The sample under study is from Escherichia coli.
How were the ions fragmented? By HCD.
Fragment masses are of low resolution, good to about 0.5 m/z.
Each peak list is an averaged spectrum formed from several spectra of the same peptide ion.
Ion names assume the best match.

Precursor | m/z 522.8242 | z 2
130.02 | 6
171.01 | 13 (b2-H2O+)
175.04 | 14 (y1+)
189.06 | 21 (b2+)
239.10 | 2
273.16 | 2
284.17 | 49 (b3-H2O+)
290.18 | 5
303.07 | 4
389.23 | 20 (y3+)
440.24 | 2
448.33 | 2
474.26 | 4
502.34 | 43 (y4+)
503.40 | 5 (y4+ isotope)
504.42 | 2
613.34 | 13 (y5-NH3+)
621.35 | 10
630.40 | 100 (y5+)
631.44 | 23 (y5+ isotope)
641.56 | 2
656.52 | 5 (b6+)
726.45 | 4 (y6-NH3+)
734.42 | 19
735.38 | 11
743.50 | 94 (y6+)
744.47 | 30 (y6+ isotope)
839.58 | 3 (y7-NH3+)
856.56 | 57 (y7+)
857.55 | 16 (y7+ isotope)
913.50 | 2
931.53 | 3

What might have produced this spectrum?
STLLQLLTR [99%]

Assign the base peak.
m/z 630.40 is identified as y5+, representing the last 5 residues (QLLTR), charge 1+.

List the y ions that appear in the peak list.
y1, y3, y4, y5, y6 and y7.